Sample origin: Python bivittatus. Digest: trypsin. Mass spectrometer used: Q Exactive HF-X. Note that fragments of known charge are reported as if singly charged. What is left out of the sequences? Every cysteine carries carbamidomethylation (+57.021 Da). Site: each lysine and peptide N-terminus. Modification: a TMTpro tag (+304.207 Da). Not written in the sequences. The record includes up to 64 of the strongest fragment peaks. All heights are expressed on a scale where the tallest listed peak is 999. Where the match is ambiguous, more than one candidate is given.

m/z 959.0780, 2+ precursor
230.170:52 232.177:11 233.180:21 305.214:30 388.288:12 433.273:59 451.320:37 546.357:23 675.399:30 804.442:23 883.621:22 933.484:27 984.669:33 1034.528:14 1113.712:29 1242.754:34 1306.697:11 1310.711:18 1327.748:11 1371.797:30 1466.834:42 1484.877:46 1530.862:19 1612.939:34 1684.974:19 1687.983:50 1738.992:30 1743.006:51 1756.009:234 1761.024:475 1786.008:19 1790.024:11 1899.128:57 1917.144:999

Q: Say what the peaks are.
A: precursor = 1917.144 | b1 = 433.273 | y7 = 1484.877 | b7 = 1466.834 | y1 = 451.320 | y5 = 1242.754 | y3 = 984.669 | b3 = 675.399 | tag ion = 305.214 | y6 = 1371.797 | y4 = 1113.712 | b5 = 933.484 | b4 = 804.442 | b2 = 546.357

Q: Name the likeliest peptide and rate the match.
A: QLEEEKTK
Certainty: good
Lower-ranked matches: QLEEETKK (speculative)